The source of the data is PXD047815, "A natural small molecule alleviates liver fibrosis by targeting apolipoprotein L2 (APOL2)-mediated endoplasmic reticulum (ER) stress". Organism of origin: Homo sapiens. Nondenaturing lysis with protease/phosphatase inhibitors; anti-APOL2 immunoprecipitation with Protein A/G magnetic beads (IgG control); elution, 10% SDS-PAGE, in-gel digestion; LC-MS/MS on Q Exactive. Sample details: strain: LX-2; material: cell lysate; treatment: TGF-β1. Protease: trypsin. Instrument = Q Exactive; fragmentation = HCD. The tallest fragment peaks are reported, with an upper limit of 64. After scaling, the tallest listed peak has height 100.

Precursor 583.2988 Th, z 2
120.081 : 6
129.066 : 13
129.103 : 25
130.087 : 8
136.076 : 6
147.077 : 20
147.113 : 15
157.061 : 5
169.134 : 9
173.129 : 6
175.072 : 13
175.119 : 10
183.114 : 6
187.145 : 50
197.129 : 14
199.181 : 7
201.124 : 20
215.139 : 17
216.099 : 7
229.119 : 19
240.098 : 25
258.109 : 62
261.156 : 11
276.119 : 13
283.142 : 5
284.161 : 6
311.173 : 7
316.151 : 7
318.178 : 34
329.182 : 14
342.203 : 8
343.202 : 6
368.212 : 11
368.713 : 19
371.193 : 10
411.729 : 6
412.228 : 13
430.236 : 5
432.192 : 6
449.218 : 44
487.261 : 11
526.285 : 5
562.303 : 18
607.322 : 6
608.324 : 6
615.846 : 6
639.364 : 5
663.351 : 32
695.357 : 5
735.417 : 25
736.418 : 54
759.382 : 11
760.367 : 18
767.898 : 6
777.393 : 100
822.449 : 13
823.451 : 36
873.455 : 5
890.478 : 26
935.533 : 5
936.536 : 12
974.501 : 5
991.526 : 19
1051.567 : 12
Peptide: SSTINTIMGNK, probability 99%
Mods: none; Formula: C47H84N14O18S; Calculated mass: 1164.5809 Da; Precursor mass error: +1.9 ppm; Matched intensity: 60%; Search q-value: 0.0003; Precursor neutral mass: 1164.583 Da; Residues whose order the peaks leave open: none
Annotated peaks: 129.103 [y1-H2O] | 130.087 [y1-NH3] | 147.077 [a2] | 147.113 [y1] | 157.061 [b2-H2O] | 175.072 [b2] | 187.145 [int. TI-CO] | 197.129 [int. TI-H2O] | 215.139 [int. TI] | 216.099 [int. NT] | 258.109 [b3-H2O] | 261.156 [y2] | 276.119 [b3] | 311.173 [int. TIN-H2O] | 318.178 [y3] | 329.182 [int. TIN] | 371.193 [b4-H2O] | 432.192 [y4-NH3] | 449.218 [y4] | 487.261 [y9-H2O++] | 562.303 [y5] | 663.351 [y6] | 759.382 [y7-H2O] | 760.367 [y7-NH3] | 777.393 [y7] | 873.455 [y8-NH3] | 890.478 [y8] | 974.501 [y9-NH3] | 991.526 [y9]